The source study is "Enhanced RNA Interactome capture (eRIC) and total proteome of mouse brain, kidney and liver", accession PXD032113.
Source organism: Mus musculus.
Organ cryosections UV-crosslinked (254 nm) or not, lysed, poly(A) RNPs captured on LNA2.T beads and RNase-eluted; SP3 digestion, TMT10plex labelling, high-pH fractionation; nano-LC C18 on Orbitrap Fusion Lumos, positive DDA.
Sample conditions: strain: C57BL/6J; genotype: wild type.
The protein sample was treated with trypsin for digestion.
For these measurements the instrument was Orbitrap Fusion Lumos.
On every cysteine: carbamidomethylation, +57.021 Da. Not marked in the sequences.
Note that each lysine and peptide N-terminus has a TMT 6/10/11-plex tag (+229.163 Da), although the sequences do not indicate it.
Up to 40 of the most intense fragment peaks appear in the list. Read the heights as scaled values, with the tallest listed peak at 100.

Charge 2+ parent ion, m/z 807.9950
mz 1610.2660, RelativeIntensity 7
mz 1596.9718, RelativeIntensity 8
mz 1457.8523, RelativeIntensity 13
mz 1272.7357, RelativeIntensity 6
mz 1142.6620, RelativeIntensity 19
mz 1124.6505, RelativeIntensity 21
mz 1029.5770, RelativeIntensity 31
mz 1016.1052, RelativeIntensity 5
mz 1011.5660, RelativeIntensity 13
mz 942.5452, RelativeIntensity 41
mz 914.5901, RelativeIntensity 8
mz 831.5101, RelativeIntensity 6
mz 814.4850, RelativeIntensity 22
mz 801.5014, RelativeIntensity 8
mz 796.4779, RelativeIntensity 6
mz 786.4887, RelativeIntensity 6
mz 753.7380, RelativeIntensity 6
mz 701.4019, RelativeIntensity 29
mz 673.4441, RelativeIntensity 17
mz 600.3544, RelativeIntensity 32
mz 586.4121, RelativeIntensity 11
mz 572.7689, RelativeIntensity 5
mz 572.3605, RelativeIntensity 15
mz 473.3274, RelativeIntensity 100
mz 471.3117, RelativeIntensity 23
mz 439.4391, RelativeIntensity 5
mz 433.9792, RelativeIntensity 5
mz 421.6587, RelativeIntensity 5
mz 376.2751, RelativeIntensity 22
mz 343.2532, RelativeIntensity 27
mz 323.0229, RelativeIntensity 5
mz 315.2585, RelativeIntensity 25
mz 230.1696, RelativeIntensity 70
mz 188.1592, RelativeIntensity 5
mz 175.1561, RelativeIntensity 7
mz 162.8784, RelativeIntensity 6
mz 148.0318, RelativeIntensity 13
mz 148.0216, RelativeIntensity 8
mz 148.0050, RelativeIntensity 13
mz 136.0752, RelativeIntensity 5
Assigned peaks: 230.17: intact tag, 315.26: a_1, 343.25: b_1, 376.28: y_1, 471.31: b_2, 473.33: y_2, 572.36: a_3, 586.41: y_3, 600.35: b_3, 673.44: y_4, 701.40: b_4, 786.49: a_5, 796.48: b_5-H2O, 801.50: y_5, 814.49: b_5, 914.59: y_6, 942.55: b_6, 1011.57: b_7-H2O, 1029.58: b_7, 1124.65: b_8-H2O, 1142.66: b_8, 1272.74: y_9
Leading candidate: LQETLQSLPK, 99%
PTMs: only the fixed ones
Calculated monoisotopic mass: 1613.9758 Da
Precursor mass error: -0.2 ppm
Matched intensity: 81%
Bond coverage: 9 of 9
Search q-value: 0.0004
Order not fixed by the main ion series: none